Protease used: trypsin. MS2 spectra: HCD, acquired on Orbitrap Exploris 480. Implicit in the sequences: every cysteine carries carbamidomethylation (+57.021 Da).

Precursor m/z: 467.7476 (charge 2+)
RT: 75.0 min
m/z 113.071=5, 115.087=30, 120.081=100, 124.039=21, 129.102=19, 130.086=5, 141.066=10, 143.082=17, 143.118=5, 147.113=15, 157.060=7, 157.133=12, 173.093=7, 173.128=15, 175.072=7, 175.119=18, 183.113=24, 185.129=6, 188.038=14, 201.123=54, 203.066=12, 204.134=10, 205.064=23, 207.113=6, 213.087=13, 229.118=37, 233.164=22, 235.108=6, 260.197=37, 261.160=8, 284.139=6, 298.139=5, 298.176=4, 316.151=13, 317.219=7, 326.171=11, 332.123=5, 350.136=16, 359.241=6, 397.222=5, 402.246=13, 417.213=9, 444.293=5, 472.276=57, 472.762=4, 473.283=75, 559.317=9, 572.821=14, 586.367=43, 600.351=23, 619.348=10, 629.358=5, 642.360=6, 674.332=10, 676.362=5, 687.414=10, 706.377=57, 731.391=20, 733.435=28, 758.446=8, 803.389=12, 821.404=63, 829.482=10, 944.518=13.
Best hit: LDSFPDIK
ID confidence: near certain, 99%
Formula: C43H67N9O14 | Monoisotopic mass: 933.4807 Da | Share of listed intensity explained: 49% | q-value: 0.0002
Ion assignments: 147.113 [y1]; 260.197 [y2]; 472.276 [y4]; 619.348 [y5]; 706.377 [y6]; 821.404 [y7]; 229.118 [b2]; 316.151 [b3]; 129.102 [y1-H2O]; 130.086 [y1-NH3]; 803.389 [y7-H2O]; 298.139 [b3-H2O]; 201.123 [a2]; 175.072 [internal-DS-CO]; 203.066 [internal-DS]; 207.113 [internal-SF-CO]; 213.087 [internal-PD]; 235.108 [internal-SF]; 326.171 [internal-PDI]; 332.123 [internal-DSF-H2O]; 350.136 [internal-DSF]; 120.081 [Imm-F]
Likely co-fragmented peptide: AALSLDAAKDVVAR [z=3] - 143.082 [b2]; 175.119 [y1]; 444.293 [y4]; 559.317 [y5]; 687.414 [y6]; 758.446 [y7]; 944.518 [y9]